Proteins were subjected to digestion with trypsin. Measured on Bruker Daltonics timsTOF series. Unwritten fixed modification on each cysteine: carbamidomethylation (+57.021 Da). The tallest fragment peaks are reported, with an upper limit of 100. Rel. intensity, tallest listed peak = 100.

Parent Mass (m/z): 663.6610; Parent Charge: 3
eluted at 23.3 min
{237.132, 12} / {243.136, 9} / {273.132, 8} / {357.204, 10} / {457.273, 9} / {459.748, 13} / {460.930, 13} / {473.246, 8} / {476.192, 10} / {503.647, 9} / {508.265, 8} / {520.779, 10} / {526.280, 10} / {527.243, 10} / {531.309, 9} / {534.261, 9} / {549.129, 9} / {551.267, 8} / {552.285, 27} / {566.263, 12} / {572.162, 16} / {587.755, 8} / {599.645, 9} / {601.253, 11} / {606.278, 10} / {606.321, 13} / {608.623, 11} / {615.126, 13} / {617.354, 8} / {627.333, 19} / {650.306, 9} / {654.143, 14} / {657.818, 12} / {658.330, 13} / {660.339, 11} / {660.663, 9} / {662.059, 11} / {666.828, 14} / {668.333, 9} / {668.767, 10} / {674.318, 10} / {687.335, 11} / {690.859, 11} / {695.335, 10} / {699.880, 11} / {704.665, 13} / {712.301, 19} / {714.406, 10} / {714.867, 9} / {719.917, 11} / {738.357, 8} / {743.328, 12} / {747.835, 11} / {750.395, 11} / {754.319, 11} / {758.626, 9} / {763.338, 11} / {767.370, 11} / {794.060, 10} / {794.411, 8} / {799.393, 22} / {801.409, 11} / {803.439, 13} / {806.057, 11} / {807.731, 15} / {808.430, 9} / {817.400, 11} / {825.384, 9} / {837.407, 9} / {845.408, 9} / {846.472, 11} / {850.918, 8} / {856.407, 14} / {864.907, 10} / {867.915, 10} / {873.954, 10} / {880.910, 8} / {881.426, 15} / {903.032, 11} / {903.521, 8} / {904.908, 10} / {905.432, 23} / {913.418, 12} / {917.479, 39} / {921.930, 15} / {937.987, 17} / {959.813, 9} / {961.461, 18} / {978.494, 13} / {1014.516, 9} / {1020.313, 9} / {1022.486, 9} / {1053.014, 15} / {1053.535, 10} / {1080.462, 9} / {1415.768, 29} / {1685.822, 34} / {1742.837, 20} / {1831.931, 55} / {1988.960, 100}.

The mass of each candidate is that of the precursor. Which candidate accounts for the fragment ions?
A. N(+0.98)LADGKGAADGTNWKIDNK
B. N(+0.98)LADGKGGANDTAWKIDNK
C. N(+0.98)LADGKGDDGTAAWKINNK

Best fit: A

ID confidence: probable
Labelled peaks: 1988.96 is precursor; 917.48 is y7; 799.39 is b9; 1742.84 is y17-H2O; 921.93 is b18++; 666.83 is y12++; 803.44 is y6; 913.42 is b18-NH3++; 657.82 is y12-H2O++; 695.34 is y13++; 864.91 is b17++; 845.41 is y16++; 617.35 is y5